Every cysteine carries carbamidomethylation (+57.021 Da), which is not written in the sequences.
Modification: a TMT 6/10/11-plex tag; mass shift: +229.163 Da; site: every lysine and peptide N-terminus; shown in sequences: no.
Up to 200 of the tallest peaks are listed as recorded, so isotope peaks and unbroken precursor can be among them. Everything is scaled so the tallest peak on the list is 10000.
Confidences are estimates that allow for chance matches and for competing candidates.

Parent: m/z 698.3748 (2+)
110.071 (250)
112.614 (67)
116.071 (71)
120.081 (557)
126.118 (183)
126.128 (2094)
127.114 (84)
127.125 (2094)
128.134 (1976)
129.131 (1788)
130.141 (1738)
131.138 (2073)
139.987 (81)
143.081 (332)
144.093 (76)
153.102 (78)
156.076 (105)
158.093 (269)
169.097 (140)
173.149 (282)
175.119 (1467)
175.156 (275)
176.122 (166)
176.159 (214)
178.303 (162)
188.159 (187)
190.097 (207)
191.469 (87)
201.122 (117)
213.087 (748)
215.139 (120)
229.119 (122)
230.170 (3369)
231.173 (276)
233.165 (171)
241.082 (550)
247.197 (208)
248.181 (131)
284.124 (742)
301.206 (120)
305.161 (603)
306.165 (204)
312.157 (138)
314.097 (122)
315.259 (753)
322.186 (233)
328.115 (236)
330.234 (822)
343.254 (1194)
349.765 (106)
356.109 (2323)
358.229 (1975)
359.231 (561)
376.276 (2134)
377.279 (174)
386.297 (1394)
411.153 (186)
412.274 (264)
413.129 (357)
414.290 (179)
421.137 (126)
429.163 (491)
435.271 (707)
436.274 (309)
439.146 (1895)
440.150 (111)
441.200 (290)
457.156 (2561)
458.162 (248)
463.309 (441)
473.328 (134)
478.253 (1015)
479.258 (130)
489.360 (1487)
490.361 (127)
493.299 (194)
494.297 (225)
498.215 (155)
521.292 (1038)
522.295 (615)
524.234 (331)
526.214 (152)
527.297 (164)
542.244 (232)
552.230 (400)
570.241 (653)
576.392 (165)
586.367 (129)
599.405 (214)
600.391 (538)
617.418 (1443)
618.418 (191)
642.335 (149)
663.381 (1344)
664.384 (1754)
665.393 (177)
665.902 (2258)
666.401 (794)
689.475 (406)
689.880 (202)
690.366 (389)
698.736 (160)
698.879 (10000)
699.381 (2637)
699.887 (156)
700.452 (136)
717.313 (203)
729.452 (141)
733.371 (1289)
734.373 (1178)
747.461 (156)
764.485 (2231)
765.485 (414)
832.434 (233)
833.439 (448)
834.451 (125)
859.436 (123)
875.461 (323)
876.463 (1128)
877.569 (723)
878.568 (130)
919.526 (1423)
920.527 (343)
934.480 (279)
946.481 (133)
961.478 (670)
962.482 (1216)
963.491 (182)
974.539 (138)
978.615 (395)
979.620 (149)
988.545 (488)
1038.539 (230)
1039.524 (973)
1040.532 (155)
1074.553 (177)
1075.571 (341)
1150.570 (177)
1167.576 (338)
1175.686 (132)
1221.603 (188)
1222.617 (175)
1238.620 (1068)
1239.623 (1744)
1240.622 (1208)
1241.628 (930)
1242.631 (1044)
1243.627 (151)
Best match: QYPDVEIFR
Certainty: 0.99
Mods: only the fixed ones
Calculated mass: 1394.7397 Da
Share of listed intensity explained: 31%
Backbone bonds with an ion: 7 of 8
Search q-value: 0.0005
From protein: Histone-lysine N-methyltransferase, H3 lysine-36 specific (Nsd1, O88491)
Protein positions: 1838-1846
Organism: Mus musculus
Precursor neutral mass: 1394.735 Da
Peak assignments: whole tag 230.170, reporter 126.128, reporter 127.125, reporter 131.138, reporter 128.134, b1 358.229, reporter 129.131, reporter 130.141, y1 175.119, y5 663.381, b4 733.371, b4 M+1 734.373, b2 521.292, a1 330.234, y3 435.271, b6 961.478, b2 M+1 522.295, y2-NH3 305.161, b1 M+1 359.231, imm. F 120.081, y7 875.461, y3 M+1 436.274, whole tag M+1 231.173, y1-NH3 158.093, y2 322.186, b5 832.434, y2-NH3 M+1 306.165, a2 493.299, reporter 126.118, b7 1074.553, y1 M+1 176.122

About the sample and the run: Organisms in this study: Homo sapiens and Mus musculus. Conditions of this sample: method: TMT isobaric labelling, high pH reversed-phase fractionation, nanoLC-MS/MS DDA; fraction: fraction 10. Cleaved with trypsin. The data were collected using HCD fragmentation.